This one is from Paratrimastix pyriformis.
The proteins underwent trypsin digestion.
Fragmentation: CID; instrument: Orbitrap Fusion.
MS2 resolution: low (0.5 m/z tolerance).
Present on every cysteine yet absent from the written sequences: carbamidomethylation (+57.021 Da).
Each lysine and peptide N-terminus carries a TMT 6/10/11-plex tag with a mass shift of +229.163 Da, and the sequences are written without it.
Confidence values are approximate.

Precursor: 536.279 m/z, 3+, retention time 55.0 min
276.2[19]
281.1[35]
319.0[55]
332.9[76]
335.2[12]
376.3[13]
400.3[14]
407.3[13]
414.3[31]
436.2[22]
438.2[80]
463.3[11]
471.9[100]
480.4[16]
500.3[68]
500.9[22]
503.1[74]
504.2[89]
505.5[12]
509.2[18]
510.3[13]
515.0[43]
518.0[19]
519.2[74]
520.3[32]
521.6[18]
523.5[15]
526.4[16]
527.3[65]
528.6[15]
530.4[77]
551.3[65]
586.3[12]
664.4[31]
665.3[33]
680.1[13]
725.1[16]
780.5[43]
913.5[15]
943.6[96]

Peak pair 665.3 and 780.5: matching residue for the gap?
Here the gap is 115.2, a match for aspartate (D) with its residue mass of 115.0.

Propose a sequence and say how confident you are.
AHIIYDQTTCR
Estimated probability: 0.99

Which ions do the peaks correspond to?
335.2 y2
436.2 y3
665.3 y5
780.5 y6
528.6 y8++
438.2 b2
551.3 b3
276.2 b3++
664.4 b4
414.3 b5++
471.9 b6++
586.3 b8++
332.9 b4++ or y5++
530.4 parent-H2O+++

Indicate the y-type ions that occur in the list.
y2, y3, y5, y6 and y8.

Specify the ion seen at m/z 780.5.
Ion: y6. m/z: 780.5. Corresponds to the last 6 residues (DQTTCR), charge 1+.

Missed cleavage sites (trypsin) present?
None were missed.